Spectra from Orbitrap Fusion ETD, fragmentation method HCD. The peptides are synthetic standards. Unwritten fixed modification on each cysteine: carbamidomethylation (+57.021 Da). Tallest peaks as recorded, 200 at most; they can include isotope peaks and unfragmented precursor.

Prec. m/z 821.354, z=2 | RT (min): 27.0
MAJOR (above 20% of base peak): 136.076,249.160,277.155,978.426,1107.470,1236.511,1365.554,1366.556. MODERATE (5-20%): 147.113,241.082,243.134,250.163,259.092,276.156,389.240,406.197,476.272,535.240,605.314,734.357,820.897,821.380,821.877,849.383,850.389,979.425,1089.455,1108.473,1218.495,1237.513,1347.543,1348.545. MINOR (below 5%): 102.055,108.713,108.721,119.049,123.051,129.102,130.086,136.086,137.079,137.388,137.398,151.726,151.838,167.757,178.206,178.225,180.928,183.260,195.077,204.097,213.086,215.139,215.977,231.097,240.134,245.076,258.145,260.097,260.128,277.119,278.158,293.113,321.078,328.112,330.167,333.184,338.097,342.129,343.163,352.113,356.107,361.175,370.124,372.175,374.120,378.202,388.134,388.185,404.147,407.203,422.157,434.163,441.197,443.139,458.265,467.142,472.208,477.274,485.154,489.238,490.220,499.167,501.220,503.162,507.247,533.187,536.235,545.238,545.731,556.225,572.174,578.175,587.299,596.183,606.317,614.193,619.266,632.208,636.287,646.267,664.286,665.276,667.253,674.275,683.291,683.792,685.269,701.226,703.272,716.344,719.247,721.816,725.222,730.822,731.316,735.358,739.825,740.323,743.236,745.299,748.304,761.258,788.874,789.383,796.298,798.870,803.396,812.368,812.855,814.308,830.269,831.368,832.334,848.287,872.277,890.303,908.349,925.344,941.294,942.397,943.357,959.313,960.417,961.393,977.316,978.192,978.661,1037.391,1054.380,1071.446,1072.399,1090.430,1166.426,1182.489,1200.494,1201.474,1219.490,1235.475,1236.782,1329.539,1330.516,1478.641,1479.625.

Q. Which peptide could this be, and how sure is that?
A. YLEEEEDEESLEK
Confidence in the match: secure, 99%

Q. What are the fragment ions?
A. 249.160 a2, 136.076 immonium Y, 1365.554 y11, 277.155 b2, 1236.511 y10, 1107.470 y9, 978.426 y8, 1366.556 y11 13C, 849.383 y7, 476.272 y4, 734.357 y6, 1347.543 y11-H2O, 1237.513 y10 13C, 406.197 b3, 259.092 internal EE, 1108.473 y9 13C, 241.082 internal EE-H2O, 605.314 y5, 243.134 internal LE, 250.163 a2 13C, 979.425 y8 13C, 276.156 y2, 1218.495 y10-H2O, 1348.545 y11-H2O 13C, 147.113 y1, 535.240 b4, 850.389 y7 13C, 389.240 y3, 1089.455 y9-H2O, 370.124 internal EEE-H2O, 1478.641 y12, 258.145 y2-H2O, 960.417 y8-H2O, 388.185 b3-H2O, 388.134 internal EEE, 278.158 b2 13C, 215.139 internal LE-CO, 372.175 internal LEE, 735.358 y6 13C, 102.055 immonium E, 1219.490 y10-H2O 13C, 664.286 b5, 231.097 internal EE-CO, 374.120 internal EED, 1479.625 y12 13C, 739.825 y12 2+, 129.102 y1-H2O, 356.107 internal EED-H2O, 716.344 y6-H2O, 407.203 b3 13C, 961.393 y8-NH3, 477.274 y4 13C, 674.275 y11-H2O 2+, 130.086 y1-NH3, 245.076 internal ED, 587.299 y5-H2O, 636.287 a5, 503.162 internal EEED, 507.247 a4, 908.349 b7, 137.079 immonium Y 13C, 501.220 internal LEEE, 378.202 a3, 831.368 y7-H2O, 740.323 y12 2+ 13C, 646.267 b5-H2O, 1037.391 b8, 606.317 y5 13C, 536.235 b4 13C, 545.238 y9-H2O 2+, 260.097 internal EE 13C, 330.167 internal ESL, 731.316 y12-NH3 2+, 545.731 y9-NH3 2+, 730.822 y12-H2O 2+, 458.265 y4-H2O